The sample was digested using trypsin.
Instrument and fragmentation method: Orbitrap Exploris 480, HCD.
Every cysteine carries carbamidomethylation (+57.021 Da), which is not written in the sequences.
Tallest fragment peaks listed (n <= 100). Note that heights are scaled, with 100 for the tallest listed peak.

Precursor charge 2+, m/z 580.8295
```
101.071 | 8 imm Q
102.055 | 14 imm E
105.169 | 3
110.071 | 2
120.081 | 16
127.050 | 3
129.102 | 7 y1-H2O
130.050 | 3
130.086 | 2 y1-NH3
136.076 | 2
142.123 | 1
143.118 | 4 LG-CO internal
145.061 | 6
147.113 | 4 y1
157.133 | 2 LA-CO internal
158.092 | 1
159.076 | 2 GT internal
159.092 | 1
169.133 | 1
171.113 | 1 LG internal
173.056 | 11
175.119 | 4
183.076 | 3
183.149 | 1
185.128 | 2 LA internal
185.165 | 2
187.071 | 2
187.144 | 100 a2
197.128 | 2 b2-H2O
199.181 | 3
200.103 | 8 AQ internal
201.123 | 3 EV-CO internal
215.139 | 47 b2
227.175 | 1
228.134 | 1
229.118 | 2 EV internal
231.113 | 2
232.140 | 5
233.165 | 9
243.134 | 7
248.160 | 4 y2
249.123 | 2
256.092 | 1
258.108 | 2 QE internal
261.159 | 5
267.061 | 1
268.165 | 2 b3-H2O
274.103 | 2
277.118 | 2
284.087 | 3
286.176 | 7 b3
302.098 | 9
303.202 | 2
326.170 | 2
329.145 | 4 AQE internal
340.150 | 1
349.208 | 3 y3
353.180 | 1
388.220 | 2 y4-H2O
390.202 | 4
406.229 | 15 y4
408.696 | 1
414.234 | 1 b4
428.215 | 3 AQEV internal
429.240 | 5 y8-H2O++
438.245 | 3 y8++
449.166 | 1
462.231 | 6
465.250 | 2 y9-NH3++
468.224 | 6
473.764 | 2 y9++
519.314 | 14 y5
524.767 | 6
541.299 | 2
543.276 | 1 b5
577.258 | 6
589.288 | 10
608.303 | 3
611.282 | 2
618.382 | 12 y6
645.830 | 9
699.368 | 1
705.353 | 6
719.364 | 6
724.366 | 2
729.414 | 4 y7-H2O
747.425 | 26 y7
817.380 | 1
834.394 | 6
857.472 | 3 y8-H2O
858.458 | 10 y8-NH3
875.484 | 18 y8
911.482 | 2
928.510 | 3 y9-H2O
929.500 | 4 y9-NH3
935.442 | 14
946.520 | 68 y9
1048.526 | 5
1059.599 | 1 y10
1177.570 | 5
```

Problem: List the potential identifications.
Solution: TLAQEVLGTTK (confidence 0.99)